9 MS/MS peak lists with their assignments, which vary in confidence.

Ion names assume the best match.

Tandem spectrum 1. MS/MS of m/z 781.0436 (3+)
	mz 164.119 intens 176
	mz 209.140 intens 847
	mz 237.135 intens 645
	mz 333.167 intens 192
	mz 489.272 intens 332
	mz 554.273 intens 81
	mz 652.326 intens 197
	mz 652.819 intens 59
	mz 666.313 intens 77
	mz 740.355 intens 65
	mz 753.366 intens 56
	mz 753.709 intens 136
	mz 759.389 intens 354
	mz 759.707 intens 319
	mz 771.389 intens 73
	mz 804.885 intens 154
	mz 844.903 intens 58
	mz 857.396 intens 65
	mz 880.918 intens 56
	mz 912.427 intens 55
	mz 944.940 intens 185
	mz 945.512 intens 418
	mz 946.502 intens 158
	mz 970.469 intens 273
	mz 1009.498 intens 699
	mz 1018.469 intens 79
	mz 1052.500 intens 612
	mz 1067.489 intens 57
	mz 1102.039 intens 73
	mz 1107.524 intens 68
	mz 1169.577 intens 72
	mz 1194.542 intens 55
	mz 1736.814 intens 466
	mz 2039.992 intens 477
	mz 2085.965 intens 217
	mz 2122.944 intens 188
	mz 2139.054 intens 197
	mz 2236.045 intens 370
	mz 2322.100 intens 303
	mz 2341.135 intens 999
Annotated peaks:
489.272: y5
652.326: y6
1009.498: y9
880.918: y16^2
944.940: y17^2
1052.500: y19^2
1102.039: y20^2
237.135: b2
857.396: b8
970.469: b9
1107.524: b10
554.273: b10^2
1194.542: b11
666.313: b12^2
771.389: b14^2
844.903: b15^2
2039.992: y19-CH4SO
2085.965: y19-H2O
2139.054: y20-CH4SO
333.167: b3-H2O
209.140: a2
Likeliest peptide: HVNTQGGYLHSHPLM[Oxidation]YPTGSK picked at isotope +1 (prob. 99%)
Explained intensity: 55%; Measured neutral mass: 2340.109 Da (M+1 peak)

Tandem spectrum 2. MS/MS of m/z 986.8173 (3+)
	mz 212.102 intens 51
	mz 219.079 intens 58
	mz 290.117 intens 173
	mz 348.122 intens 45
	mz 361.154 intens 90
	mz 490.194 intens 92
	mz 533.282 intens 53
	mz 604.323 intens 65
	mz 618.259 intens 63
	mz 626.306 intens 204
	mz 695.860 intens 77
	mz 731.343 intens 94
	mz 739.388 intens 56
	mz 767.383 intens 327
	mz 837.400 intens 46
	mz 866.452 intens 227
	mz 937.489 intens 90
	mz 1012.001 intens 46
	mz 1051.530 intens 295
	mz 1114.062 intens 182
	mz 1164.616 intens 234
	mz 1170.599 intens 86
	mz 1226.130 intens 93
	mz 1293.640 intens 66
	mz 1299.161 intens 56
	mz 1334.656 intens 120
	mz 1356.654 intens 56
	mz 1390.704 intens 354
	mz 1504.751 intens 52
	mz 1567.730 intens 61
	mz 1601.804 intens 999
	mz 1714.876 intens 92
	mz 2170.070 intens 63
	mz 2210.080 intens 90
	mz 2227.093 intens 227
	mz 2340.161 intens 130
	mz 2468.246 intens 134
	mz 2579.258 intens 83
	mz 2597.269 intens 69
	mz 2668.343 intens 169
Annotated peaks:
533.282: y4
604.323: y5
767.383: y6
866.452: y7
937.489: y8
1051.530: y9
1164.616: y10
1293.640: y11
1390.704: y12
695.860: y12^2
1504.751: y13
1601.804: y14
1714.876: y15
1012.001: y18^2
2170.070: y19
2227.093: y20
1114.062: y20^2
2340.161: y21
1170.599: y21^2
2468.246: y22
2597.269: y23
1299.161: y23^2
2668.343: y24
1334.656: y24^2
290.117: b3
361.154: b4
490.194: b5
618.259: b6
731.343: b7
1356.654: b13
1567.730: b15
2210.080: y20-NH3
1226.130: y22-NH3^2
2579.258: y23-H2O
212.102: internal PN
219.079: internal AM[Oxidation]
348.122: internal M[Oxidation]AE
Likeliest peptide: AAM[Oxidation]AEQLGFGNHLPNPELNAVYATWAR picked at isotope +1 (prob. 99%)
Explained intensity: 95%; Measured neutral mass: 2957.430 Da (M+1 peak)

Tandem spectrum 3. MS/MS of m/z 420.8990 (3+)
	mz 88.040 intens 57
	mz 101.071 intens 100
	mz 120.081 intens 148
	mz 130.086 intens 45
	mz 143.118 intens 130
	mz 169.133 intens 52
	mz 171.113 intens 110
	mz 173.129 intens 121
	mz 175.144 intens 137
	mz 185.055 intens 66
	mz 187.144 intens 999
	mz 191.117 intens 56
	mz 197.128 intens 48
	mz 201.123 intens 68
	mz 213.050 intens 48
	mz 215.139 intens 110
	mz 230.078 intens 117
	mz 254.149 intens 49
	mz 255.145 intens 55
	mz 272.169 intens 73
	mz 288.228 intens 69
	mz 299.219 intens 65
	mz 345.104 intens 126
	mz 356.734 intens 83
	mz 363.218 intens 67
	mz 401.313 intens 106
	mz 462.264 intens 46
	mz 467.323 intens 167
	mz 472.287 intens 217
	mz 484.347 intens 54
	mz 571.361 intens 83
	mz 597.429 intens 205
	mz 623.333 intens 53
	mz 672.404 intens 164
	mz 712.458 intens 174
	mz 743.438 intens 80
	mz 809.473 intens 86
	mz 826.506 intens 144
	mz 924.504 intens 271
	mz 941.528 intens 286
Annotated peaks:
272.169: y2
472.287: y4
571.361: y5
672.404: y6
255.145: y2-NH3
Likeliest peptide: GRTSWTVSIPR picked at isotope +1 (prob. 80%); or something else (prob. 20%)
Measured neutral mass: 1259.675 Da (M+1 peak)

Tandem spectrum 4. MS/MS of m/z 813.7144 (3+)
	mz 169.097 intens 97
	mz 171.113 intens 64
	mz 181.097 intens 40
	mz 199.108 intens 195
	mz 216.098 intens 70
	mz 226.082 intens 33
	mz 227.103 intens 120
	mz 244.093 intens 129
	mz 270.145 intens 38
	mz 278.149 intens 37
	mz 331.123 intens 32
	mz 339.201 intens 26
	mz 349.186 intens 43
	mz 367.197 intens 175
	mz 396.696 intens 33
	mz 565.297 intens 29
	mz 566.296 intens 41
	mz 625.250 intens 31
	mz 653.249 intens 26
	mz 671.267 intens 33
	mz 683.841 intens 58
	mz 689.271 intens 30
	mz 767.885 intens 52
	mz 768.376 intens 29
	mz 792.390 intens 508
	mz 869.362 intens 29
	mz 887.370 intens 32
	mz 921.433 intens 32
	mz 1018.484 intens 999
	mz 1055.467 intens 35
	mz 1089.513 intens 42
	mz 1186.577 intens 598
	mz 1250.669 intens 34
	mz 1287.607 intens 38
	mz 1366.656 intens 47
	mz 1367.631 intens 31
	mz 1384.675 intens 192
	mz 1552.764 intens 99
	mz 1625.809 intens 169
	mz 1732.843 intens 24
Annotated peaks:
566.296: y5
792.390: y7
396.696: y7^2
921.433: y8
1018.484: y9
1089.513: y10
1186.577: y11
1287.607: y12
1384.675: y13
1552.764: y15
244.093: b2
331.123: b3
689.271: b7
887.370: b9
1055.467: b11
1366.656: y13-H2O
1367.631: y13-NH3
683.841: y13-H2O^2
767.885: y15-H2O^2
768.376: y15-NH3^2
1732.843: y17-H2O
226.082: b2-H2O
671.267: b7-H2O
869.362: b9-H2O
216.098: a2
169.097: internal AP
171.113: internal PT-CO
181.097: internal PT-H2O
199.108: internal PT
227.103: internal PE
270.145: internal APT
367.197: internal APTP
565.297: internal PTPAPT
Likeliest peptide: NESTAS[Formyl]APTPAPTPAPEPENTGFK (prob. 60%); or NEST[Formyl]ASAPTPAPTPAPEPENTGFK (prob. 25%); or NES[Formyl]TASAPTPAPTPAPEPENTGFK (prob. 5%)
The site of the modification is ambiguous.
Measured neutral mass: 2438.121 Da

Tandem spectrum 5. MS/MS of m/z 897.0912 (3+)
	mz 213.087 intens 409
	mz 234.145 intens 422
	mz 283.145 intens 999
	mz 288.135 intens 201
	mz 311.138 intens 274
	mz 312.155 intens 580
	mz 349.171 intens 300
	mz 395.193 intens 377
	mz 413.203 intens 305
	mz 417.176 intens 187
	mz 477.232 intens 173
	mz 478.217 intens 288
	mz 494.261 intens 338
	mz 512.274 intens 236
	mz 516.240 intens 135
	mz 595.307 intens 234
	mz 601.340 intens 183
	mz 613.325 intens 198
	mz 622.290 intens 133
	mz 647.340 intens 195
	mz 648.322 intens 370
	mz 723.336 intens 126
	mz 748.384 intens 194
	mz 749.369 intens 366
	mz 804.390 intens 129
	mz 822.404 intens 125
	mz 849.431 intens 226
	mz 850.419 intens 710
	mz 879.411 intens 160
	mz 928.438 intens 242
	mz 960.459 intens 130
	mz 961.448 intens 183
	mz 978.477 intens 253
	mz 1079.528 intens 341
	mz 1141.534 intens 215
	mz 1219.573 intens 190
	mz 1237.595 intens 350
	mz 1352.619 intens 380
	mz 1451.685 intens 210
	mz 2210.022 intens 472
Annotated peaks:
234.145: y2
349.171: y3
478.217: y4
648.322: y6
749.369: y7
850.419: y8
978.477: y9
1079.528: y10
1237.595: y12
1352.619: y13
1451.685: y14
1141.534: y21^2
311.138: b2
622.290: b5
723.336: b6
822.404: b7
960.459: y9-H2O
961.448: y9-NH3
1219.573: y12-H2O
804.390: b7-H2O
283.145: a2
213.087: internal PD
288.135: internal TW
312.155: internal PDV
413.203: internal PDVT
417.176: internal TWE
512.274: internal PDVTV
613.325: internal PDVTVT
Likeliest peptide: YFPDVTVTWEVDGTTQTTGIEN[Deamidated]SK (prob. 99%)
Error: +2.8 ppm; Explained intensity: 75%; Measured neutral mass: 2688.252 Da

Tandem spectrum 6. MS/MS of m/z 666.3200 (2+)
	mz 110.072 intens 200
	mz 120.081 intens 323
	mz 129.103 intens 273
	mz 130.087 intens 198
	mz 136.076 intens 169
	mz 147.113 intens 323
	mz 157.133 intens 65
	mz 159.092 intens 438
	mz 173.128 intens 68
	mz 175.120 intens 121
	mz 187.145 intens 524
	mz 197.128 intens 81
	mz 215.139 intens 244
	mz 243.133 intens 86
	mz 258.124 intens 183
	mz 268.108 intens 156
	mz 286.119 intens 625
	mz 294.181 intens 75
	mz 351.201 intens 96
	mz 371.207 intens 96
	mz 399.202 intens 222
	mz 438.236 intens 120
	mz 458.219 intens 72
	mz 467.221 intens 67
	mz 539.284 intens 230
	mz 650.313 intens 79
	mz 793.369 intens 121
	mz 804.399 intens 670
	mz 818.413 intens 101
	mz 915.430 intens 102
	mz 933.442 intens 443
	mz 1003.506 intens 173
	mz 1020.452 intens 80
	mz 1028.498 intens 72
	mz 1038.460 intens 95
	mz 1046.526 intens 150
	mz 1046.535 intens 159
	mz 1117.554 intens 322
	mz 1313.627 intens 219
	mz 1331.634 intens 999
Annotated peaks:
147.113: y1
294.181: y2
351.201: y3
438.236: y4
539.284: y5
804.399: y7
933.442: y8
467.221: y8^2
1046.526: y9
286.119: b2
399.202: b3
793.369: b6
1038.460: b9
129.103: y1-H2O
130.087: y1-NH3
650.313: y6-NH3
915.430: y8-H2O
458.219: y8-H2O^2
268.108: b2-H2O
1020.452: b9-H2O
258.124: a2
371.207: a3
1331.634: p
215.139: internal LE-CO
243.133: internal LE
110.072: imm H
120.081: imm F
159.092: imm W
Likeliest peptide: [Formyl]-AWLEHQTSGFK (prob. 90%)
Error: -3.9 ppm; Explained intensity: 77%; Measured neutral mass: 1330.625 Da

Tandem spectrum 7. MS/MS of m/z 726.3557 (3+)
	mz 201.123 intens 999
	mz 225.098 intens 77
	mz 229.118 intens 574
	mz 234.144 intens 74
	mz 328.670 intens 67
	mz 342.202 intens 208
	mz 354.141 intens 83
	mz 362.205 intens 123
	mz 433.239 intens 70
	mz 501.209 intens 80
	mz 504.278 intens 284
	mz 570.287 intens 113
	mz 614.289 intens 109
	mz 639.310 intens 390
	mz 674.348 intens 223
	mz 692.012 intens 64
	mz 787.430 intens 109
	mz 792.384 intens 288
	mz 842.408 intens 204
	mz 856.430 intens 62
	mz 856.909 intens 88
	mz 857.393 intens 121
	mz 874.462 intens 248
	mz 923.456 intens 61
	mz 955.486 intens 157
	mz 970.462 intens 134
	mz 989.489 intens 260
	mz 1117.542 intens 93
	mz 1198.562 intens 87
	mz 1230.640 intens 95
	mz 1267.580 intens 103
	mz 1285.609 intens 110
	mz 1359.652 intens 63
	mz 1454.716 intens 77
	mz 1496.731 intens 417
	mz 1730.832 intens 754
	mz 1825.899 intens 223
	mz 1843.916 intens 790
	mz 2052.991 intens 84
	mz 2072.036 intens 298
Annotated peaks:
234.144: y2
362.205: y3
433.239: y4
504.278: y5
229.118: b2
342.202: b3
842.408: b7
955.486: b8
1198.562: b10
1285.609: b11
792.384: y14-H2O^2
1267.580: b11-H2O
201.123: a2
225.098: internal SH
354.141: internal SHE
501.209: internal FSHE
Likeliest peptide: DIIFSHELQDSLSM[Carbamidomethyl]AAQSK (prob. 70%); or something else (prob. 30%)
Measured neutral mass: 2176.045 Da

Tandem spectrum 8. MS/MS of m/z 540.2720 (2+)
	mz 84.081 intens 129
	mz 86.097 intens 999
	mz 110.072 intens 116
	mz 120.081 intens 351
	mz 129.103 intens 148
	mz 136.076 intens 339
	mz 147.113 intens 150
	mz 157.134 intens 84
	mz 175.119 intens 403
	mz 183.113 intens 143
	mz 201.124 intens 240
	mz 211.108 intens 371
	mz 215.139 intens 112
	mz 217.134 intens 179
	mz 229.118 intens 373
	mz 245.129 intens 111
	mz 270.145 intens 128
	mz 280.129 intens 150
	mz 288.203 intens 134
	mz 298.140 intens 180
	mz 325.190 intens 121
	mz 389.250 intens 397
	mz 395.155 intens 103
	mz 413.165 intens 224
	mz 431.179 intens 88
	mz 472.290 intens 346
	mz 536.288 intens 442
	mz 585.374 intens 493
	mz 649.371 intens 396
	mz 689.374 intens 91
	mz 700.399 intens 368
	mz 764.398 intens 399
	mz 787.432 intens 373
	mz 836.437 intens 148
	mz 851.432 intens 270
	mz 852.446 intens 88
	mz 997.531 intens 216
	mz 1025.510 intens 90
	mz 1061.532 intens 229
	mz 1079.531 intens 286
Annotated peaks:
175.119: y1
288.203: y2
389.250: y3
536.288: y4
649.371: y5
325.190: y5^2
764.398: y6
851.432: y7
229.118: b2
431.179: b4
472.290: y4-CH4SO
585.374: y5-CH4SO
700.399: y6-CH4SO
787.432: y7-CH4SO
211.108: b2-H2O
298.140: b3-H2O
413.165: b4-H2O
201.124: a2
215.139: internal TL
86.097: imm L/I
Likeliest peptide: [Formyl]-LSSDLM[Oxidation]TLR (prob. 85%); or something else (prob. 15%)
Error: -3.2 ppm; Explained intensity: 67%; Measured neutral mass: 1078.529 Da

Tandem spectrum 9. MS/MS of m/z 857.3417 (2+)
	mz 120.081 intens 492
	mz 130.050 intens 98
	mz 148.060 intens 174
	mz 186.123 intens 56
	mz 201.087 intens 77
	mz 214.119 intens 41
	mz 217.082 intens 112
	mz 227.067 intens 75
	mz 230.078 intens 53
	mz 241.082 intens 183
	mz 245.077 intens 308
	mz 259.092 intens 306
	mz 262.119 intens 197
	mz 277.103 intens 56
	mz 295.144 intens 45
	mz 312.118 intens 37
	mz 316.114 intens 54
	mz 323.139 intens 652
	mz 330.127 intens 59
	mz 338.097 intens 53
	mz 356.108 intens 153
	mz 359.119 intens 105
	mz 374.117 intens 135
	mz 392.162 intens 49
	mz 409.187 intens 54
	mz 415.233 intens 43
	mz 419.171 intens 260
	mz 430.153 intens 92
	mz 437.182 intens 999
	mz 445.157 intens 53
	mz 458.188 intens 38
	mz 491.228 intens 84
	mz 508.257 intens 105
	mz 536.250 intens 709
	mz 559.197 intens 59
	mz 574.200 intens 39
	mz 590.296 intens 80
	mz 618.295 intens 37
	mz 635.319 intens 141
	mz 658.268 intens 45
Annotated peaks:
148.060: y1
277.103: y2
323.139: b2
437.182: b3
536.250: b4
635.319: b5
130.050: y1-H2O
259.092: y2-H2O
374.117: y3-H2O
419.171: b3-H2O
618.295: b5-NH3
295.144: a2
409.187: a3
508.257: a4
186.123: internal NV-CO
201.087: internal EA
214.119: internal NV
217.082: internal DE-CO
227.067: internal DE-H2O
230.078: internal ND
245.077: internal DE
262.119: internal FN
312.118: internal EAE-H2O
316.114: internal DEA
330.127: internal EAE
359.119: internal NDE
430.153: internal NDEA
445.157: internal DEAE
458.188: internal VNDE
120.081: imm F
Likeliest peptide: [Formyl]-FFNVVNDEAEEDEE (prob. 40%); or something else (prob. 60%)
Measured neutral mass: 1712.669 Da

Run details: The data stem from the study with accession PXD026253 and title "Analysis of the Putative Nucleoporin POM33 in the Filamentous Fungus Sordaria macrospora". This sample is of Sordaria macrospora origin. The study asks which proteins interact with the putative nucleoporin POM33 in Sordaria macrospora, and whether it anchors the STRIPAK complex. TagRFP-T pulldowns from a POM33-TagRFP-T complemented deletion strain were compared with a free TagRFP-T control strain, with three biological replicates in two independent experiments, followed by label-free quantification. The peptides come from proteins digested with trypsin. The measurements were made on Q Exactive HF. Fragment peaks have been charge-reduced to 1+ wherever their charge could be determined.